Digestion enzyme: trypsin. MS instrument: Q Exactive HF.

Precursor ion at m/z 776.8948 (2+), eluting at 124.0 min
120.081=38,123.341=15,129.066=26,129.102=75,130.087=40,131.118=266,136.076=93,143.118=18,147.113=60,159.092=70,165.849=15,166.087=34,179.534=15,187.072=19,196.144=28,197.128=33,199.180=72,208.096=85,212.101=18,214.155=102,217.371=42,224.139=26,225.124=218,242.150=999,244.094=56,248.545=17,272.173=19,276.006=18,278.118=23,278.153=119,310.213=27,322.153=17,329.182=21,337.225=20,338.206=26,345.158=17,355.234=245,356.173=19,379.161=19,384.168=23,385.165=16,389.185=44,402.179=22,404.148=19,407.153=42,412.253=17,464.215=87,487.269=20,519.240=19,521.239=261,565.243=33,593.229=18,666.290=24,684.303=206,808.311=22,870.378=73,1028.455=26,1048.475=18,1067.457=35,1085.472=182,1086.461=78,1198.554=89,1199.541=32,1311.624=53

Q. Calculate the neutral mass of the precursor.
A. (m/z − 1.00728) × 2 = 1551.775 Da.

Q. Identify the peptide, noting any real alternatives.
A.
1. IQLIGGTWYGGEMK (99%)

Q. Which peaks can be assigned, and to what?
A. 129.102 = y_1-H2O; 130.087 = y_1-NH3; 136.076 = imm(Y); 147.113 = y_1; 159.092 = imm(W); 187.072 = internal GE; 214.155 = a_2; 224.139 = b_2-H2O; 225.124 = b_2-NH3; 242.150 = b_2; 244.094 = internal GGE; 278.153 = y_2; 329.182 = internal IGGT; 337.225 = b_3-H2O; 338.206 = b_3-NH3; 345.158 = internal GTW; 355.234 = b_3; 389.185 = y_3-H2O; 402.179 = internal GGTW; 407.153 = internal YGGE; 412.253 = internal QLIG; 464.215 = y_4; 521.239 = y_5; 666.290 = y_6-H2O; 684.303 = y_6; 870.378 = y_7; 1028.455 = y_9; 1067.457 = y_10-H2O; 1085.472 = y_10; 1198.554 = y_11

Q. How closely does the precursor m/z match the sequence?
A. Against the calculated m/z of 776.8951, the error is -0.3 ppm.

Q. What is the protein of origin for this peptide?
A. Phosphoenolpyruvate carboxykinase (ATP) (pckA, B4F025, Proteus mirabilis), residues 198 to 211.

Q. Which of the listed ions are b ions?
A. b2 and b3.